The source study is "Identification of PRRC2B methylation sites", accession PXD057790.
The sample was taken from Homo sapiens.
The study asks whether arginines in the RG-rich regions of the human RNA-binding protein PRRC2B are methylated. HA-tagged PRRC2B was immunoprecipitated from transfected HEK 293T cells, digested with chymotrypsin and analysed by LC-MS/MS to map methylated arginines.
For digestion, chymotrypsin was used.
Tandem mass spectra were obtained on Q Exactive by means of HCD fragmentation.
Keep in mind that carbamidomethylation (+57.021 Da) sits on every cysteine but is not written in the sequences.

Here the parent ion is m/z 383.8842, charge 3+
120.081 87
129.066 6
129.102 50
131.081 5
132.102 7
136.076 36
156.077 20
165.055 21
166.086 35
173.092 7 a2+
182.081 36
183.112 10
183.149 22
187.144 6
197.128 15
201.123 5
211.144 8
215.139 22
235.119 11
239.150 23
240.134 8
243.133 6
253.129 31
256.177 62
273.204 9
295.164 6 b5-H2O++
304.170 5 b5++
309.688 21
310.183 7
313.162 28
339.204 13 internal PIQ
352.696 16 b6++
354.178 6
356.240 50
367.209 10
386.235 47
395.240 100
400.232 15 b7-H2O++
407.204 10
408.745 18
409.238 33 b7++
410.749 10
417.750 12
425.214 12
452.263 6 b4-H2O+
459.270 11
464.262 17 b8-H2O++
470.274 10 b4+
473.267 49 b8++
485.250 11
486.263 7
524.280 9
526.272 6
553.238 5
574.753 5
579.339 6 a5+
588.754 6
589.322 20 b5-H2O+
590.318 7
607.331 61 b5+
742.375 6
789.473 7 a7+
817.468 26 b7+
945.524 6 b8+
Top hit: EALRHPIQVS
Chance of being right: 99%
Modifications: none | Molecular formula: C50H84N16O15 | Monoisotopic mass: 1148.6302 Da | Intensity explained: 24% | Backbone bonds with an ion: 5 of 9 | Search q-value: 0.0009 | Termini: one end was not made by the enzyme | Order taken from the database: E1-R4, V9-S10